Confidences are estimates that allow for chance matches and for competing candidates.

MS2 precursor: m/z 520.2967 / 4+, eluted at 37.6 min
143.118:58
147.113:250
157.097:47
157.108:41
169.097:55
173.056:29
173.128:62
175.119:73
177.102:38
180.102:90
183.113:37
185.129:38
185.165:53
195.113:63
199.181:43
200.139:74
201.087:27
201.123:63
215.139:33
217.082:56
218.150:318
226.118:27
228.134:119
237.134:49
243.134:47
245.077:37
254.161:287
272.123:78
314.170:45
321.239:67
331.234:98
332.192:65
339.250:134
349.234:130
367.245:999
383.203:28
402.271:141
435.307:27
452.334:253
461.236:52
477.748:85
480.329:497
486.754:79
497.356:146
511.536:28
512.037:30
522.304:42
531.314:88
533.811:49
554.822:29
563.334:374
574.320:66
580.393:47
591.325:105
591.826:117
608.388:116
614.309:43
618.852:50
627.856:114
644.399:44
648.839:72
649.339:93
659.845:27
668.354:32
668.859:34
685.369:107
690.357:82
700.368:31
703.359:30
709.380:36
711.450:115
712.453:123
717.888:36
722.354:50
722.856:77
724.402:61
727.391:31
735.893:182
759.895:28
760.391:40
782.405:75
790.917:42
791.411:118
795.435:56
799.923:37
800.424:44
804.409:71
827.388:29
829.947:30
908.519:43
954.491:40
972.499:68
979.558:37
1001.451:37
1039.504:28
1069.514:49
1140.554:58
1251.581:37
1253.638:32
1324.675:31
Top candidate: RPLLQTDEPREVLEALAK
Estimated confidence: 99%
Modifications: none | Explained intensity: 62% | Bonds covered: 14 of 17 | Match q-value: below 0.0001 | Taxon: Aliivibrio salmonicida | Order not fixed by the main ion series: R1-P2, P9-E11
Identified fragments: 147.113 is y(1) | 175.119 is b(3)-H2O(2+) | 185.129 is int(AL) | 200.139 is y(2)-H2O | 201.087 is int(EA) | 201.123 is y(2)-NH3 | 215.139 is int(LE-CO) | 217.082 is int(TD) | 218.150 is y(2) | 237.134 is b(2)-NH3 | 243.134 is int(LE) | 245.077 is int(DE) | 254.161 is b(2) | 314.170 is int(LEA) | 331.234 is y(3) | 339.250 is a(3) | 349.234 is b(3)-H2O | 367.245 is b(3) | 383.203 is int(EPR) | 402.271 is y(4) | 452.334 is a(4) | 480.329 is b(4) | 531.314 is y(5) | 554.822 is y(10)-NH3(2+) | 563.334 is y(10)(2+) | 580.393 is a(5) | 608.388 is b(5) | 618.852 is y(11)-H2O(2+) | 627.856 is y(11)(2+) | 644.399 is y(6) | 659.845 is b(11)-NH3(2+) | 668.354 is b(11)(2+) | 668.859 is b(11)(2+) isotope | 685.369 is y(12)(2+) | 709.380 is b(12)-NH3(2+) | 717.888 is b(12)(2+) | 724.402 is int(PREVLE) | 735.893 is y(13)(2+) | 790.917 is y(14)-H2O(2+) | 791.411 is y(14)-NH3(2+) | 799.923 is y(14)(2+) | 800.424 is y(14)(2+) isotope | 829.947 is b(14)-H2O(2+)
Probable second peptide in the scan: GDVISLPATELEGQK (3+), giving 173.056 is b(2) | 272.123 is b(3) | 332.192 is y(3) | 461.236 is y(4) | 574.320 is y(5) | 703.359 is y(6) | 804.409 is y(7) | 972.499 is y(9)

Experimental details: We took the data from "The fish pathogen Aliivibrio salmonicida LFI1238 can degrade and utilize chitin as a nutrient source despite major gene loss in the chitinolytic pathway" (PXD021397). Sample species: Aliivibrio salmonicida LFI1238. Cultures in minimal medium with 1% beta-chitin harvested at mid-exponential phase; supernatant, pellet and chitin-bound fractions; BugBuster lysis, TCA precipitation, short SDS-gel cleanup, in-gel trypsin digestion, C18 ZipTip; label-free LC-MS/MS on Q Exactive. The sample: strain: LFI1238; medium: minimal medium with 1% beta-chitin as sole carbon source; time: mid-exponential phase. Protease used: trypsin. Which instrument and fragmentation? Q Exactive and HCD.